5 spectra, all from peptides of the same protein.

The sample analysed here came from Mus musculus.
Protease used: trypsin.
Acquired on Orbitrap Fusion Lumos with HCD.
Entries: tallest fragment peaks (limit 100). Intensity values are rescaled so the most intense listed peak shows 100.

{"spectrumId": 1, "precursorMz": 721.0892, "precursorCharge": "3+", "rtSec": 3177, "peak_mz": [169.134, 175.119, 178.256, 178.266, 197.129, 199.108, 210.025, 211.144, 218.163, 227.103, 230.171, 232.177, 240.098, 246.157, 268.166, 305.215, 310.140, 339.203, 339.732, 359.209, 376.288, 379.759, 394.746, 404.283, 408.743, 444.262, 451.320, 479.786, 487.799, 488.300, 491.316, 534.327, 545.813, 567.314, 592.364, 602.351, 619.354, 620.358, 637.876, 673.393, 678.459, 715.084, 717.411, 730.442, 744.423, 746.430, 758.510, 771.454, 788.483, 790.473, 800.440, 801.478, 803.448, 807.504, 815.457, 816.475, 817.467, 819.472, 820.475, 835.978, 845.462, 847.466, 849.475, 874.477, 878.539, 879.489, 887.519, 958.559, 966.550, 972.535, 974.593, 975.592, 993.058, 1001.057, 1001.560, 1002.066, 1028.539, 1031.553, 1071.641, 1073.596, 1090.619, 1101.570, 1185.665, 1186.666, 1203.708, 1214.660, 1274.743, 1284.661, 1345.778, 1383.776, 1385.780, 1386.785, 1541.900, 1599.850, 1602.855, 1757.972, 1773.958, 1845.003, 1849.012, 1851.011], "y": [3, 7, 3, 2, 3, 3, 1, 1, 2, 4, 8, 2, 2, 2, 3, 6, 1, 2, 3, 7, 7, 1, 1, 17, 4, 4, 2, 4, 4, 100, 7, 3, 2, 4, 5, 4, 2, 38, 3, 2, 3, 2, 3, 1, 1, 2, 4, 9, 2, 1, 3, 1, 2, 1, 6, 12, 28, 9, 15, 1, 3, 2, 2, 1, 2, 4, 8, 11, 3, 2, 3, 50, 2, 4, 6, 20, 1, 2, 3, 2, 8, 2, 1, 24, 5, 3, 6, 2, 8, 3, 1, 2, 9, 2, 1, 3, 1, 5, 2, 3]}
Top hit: [TMTpro]-VSEPVAALDPAEK[TMTpro]AR - very strong, 99%
Peak identities:
y(6)++	488.30
y(6)	975.59
b(3)	620.36
b(9)	1186.67
b(1)	404.28
b(5)	816.48
b(7)	958.56
y(12)	1541.90
y(12)++	771.45
b(6)	887.52
y(7)	1090.62
y(10)	1345.78
y(1)	175.12
a(1)	376.29
b(2)	491.32
y(9)	1274.74
intact tag	305.22
a(3)	592.36
y(8)	1203.71
int. EP	227.10
y(14)++	879.49
y(8)++	602.35
int. PVAALD	567.31
y(6)-NH3++	479.79
int. EP-CO	199.11
int. PV-CO	169.13
b(4)	717.41
y(3)	678.46
int. PVA	268.17
y(14)	1757.97
int. PV	197.13
y(3)++	339.73
b(8)	1071.64
y(9)++	637.88
y(2)	246.16
a(5)	788.48
int. PVAA	339.20
y(10)++	673.39
y(7)-NH3	1073.60
p-H2O+++	715.08
y(7)++	545.81
y(5)	878.54
int. PAEK[TMTpro]A	801.48
y(4)	807.50
y(4)-NH3	790.47
y(13)++	835.98
int. PAEK[TMTpro]	730.44

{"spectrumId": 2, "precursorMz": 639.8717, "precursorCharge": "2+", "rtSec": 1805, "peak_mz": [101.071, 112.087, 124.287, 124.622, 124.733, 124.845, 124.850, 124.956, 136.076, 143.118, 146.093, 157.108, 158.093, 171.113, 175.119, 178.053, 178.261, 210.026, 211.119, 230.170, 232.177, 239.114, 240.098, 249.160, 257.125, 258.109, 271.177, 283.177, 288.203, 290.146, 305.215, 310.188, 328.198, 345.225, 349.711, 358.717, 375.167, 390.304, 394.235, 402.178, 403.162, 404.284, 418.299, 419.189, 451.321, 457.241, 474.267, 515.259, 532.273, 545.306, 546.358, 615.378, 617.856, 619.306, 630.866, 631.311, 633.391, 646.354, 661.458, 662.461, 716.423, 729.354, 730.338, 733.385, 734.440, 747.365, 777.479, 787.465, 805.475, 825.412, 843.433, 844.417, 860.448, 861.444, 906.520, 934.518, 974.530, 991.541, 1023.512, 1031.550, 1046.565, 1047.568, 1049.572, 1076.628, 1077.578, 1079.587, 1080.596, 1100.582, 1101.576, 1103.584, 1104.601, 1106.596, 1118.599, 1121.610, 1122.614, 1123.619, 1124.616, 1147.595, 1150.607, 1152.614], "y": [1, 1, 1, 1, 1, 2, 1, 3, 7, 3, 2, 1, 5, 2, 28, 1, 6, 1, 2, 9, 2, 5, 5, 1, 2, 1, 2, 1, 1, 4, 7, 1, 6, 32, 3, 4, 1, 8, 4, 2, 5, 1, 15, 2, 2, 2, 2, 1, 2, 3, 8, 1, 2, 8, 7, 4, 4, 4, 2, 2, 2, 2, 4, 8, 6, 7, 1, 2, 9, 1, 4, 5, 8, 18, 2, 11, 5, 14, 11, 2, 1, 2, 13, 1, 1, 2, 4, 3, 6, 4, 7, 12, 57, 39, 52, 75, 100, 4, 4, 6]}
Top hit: [TMTpro]-IQSTAEGIR - very strong, 99%
Peak identities:
y(3)	345.23
y(1)	175.12
y(8)	861.44
b(1)	418.30
b(7)	991.54
b(6)	934.52
b(5)	805.48
a(1)	390.30
y(7)	733.39
b(2)	546.36
p-H2O++	630.87
intact tag	305.22
y(3)-NH3	328.20
b(4)	734.44
y(1)-NH3	158.09
int. AEG-H2O	240.10
y(8)-NH3	844.42
y(6)	646.35
b(3)	633.39
y(8)-H2O	843.43
y(5)	545.31
b(5)-H2O	787.47
b(4)-H2O	716.42
y(4)	474.27
y(2)-NH3	271.18
y(4)-NH3	457.24
a(6)	906.52
immonium R-NH3	112.09
b(3)-H2O	615.38
immonium Q	101.07
int. AEG	258.11
y(1)-H2O	157.11
y(2)	288.20
a(5)	777.48

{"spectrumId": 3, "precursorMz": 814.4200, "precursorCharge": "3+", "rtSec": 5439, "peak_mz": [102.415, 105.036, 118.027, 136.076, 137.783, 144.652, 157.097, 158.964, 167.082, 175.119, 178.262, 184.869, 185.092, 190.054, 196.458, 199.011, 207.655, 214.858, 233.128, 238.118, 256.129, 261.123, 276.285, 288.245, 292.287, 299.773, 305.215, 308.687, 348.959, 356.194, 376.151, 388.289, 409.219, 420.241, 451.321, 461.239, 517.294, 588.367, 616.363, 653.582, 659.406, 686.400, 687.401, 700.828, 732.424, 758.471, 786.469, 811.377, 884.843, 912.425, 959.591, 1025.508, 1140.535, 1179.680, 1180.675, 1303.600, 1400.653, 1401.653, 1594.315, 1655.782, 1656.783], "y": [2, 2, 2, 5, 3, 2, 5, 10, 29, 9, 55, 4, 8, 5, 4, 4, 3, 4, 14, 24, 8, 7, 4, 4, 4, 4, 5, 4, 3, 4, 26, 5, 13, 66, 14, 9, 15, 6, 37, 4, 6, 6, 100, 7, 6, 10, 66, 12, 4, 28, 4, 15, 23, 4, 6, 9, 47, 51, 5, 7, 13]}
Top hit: [TMTpro]-DPVAVPSAPYDITC[Carbamidomethyl]LESFR - very strong, 99%
Peak identities:
b(4)	687.40
b(1)	420.24
b(5)	786.47
y(11) 13C	1401.65
y(11)	1400.65
b(3)	616.36
int. PS-H2O	167.08
y(7)	912.43
int. PYD	376.15
int. PSA-H2O	238.12
y(9)	1140.54
y(8)	1025.51
b(2)	517.29
y(3)	409.22
y(14) 13C	1656.78
y(6)	811.38
a(5)	758.47
y(1)	175.12
y(10)	1303.60
int. PSA	256.13
int. PS	185.09
y(14)	1655.78
y(4)-NH3++	261.12
y(11)++	700.83
a(3)	588.37
a(4)	659.41
intact tag	305.22
immonium Y	136.08
int. PS-CO	157.10

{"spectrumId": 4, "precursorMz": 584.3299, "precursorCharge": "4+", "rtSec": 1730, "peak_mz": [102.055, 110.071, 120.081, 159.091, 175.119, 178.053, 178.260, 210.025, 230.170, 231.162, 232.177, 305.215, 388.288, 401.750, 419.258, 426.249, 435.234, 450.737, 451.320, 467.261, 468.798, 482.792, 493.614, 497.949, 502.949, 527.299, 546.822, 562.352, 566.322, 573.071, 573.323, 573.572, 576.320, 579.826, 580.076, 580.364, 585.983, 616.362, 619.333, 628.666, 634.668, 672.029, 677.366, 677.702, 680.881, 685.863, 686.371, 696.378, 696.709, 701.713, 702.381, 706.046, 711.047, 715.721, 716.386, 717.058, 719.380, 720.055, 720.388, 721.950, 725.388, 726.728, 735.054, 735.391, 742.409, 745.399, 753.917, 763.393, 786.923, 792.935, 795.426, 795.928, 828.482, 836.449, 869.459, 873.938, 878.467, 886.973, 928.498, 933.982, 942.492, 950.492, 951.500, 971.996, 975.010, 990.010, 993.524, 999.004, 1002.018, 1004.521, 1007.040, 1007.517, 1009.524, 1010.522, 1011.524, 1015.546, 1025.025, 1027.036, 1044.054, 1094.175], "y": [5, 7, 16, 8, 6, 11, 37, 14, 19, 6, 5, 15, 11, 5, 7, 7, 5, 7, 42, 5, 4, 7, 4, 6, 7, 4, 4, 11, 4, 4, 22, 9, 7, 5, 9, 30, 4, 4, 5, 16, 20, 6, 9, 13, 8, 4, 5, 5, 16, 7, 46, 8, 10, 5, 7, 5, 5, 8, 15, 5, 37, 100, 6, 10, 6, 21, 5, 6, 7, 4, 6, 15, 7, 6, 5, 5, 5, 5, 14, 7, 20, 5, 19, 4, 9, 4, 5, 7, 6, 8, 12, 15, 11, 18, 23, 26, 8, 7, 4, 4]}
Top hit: [TMTpro]-RTTSTLQREETFEK[TMTpro] - very strong, 99%
Peak identities:
y(1)	451.32
y(2)	580.36
b(10)-NH3++	745.40
b(13)++	942.49
immonium F	120.08
b(13)+++	628.67
intact tag	305.22
b(11)-NH3++	795.93
y(13)-H2O++	928.50
y(2)-H2O	562.35
p-NH3++++	580.08
b(9)-NH3++	680.88
b(13)-NH3++	933.98
b(10)+++	502.95
b(6)++	482.79
b(5)++	426.25
y(4)	828.48
b(1)++	231.16
b(11)-H2O++	795.43
y(9)++	742.41
y(11)++	836.45
b(12)-NH3++	869.46
p-H2O++++	579.83
b(10)++	753.92
y(12)++	886.97
immonium E	102.06
y(12)-NH3++	878.47
y(10)++	792.94
b(7)++	546.82
b(8)-NH3++	616.36
y(8)++	685.86

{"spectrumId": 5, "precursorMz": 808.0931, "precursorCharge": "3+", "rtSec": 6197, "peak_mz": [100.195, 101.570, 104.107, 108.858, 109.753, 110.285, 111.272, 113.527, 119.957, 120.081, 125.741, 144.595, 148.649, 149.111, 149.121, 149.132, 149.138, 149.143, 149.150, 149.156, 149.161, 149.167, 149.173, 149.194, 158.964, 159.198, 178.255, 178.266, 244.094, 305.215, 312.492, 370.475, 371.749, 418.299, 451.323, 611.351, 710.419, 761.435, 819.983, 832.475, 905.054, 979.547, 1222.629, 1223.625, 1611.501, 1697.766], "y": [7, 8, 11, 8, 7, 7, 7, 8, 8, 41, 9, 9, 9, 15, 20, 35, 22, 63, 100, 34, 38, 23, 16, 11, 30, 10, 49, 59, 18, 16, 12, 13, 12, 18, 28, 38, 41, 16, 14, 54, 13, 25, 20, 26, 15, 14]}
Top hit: [TMTpro]-LVDEAFQDLM[Oxidation]TEVC[Carbamidomethyl]K[TMTpro] - very strong, 99%
Peak identities:
b(5)	832.48
immonium F	120.08
y(3)	710.42
y(2)	611.35
y(1)	451.32
b(8) 13C	1223.63
b(6)	979.55
b(8)	1222.63
b(1)	418.30
b(4)	761.44
intact tag	305.22

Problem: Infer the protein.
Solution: Myomesin-1 (Myom1, Q62234).